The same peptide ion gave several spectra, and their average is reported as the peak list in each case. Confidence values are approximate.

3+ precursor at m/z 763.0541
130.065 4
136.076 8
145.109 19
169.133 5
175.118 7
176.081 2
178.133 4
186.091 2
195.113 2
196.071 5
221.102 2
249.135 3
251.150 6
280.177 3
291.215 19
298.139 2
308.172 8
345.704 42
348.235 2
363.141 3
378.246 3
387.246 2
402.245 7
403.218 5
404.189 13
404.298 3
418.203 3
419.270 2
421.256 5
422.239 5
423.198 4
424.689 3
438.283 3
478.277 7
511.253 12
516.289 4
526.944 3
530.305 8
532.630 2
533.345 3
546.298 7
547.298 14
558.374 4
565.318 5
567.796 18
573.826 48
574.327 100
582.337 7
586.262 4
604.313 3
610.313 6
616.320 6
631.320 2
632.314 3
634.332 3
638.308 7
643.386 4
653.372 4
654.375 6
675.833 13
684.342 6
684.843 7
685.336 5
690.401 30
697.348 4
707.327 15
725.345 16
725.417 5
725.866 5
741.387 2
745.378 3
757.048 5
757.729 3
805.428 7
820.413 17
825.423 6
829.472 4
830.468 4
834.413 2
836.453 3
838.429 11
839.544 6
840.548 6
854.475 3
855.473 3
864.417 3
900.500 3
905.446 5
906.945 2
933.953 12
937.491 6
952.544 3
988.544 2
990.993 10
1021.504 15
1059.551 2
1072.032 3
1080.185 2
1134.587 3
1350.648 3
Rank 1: [iTRAQ4plex]-YIGC[Carbamidomethyl]SIVSEISEDK[iTRAQ4plex]NER [0.99]
Modifications: an iTRAQ 4-plex tag on the N-terminus, carbamidomethylation on C4 and an iTRAQ 4-plex tag on K14; Calculated monoisotopic mass: 2286.1405 Da; Share of listed intensity explained: 43%; Backbone bonds with an ion: 14 of 16
Annotation:
imm(Y)	136.076
intact tag	145.109
y1	175.118
a1	280.177
b1	308.172
y4^2	345.704
y5^2	403.218
y3	418.203
b2	421.256
b3	478.277
y7^2	511.253
int K[iTRAQ4plex]NE	516.289
y8^2	567.796
int SEDK[iTRAQ4plex]	604.313
a4	610.313
int EDK[iTRAQ4plex]N	631.320
y9^2	632.314
b4	638.308
y10^2	675.833
y4	690.401
a5	697.348
b5-H2O	707.327
b5	725.345
parent-H2O^3	757.048
y5	805.428
b6-H2O	820.413
y13^2	825.423
b6	838.429
y14^2	905.446
y15^2	933.953
b7	937.491
y7	1021.504
y8	1134.587
y10	1350.648

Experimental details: The sample was taken from Plasmodium falciparum. Frag. method: HCD.